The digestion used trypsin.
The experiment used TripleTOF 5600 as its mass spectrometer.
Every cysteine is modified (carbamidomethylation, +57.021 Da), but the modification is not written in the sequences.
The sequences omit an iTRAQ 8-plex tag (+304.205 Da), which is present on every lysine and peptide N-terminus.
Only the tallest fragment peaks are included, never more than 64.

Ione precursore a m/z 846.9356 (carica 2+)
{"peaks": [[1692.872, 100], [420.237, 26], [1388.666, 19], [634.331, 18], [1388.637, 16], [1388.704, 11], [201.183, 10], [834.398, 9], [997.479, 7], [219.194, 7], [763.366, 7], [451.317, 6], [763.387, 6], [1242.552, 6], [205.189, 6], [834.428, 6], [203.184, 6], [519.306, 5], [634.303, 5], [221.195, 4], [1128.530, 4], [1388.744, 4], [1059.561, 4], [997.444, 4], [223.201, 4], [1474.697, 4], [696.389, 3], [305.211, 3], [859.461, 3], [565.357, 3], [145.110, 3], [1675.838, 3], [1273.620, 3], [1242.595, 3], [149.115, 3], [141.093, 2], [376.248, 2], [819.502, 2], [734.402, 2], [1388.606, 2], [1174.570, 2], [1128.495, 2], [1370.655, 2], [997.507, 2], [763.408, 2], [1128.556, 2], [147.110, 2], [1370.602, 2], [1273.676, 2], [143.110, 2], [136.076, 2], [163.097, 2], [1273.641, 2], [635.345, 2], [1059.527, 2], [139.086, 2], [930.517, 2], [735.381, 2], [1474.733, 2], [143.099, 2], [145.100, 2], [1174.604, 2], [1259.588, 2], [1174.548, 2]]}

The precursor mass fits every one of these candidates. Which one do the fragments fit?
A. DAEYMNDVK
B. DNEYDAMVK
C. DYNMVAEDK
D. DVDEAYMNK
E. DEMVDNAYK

Answer: D

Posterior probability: 99%
Peak assignments:
- 451.317: y1 +K
- 565.357: y2 +N
- 696.389: y3 +M
- 859.461: y4 +Y
- 930.517: y5 +A
- 1059.561: y6 +E
- 1174.570: y7 +D
- 1273.641: y8 +V
- 420.237: b1 +D
- 519.306: b2 +V
- 634.331: b3 +D
- 763.387: b4 +E
- 834.428: b5 +A
- 997.479: b6 +Y
- 1128.530: b7 +M
- 1242.552: b8 +N
- 735.381: a4
- 1692.872: prec
- 136.076: imm Y
- 305.211: whole tag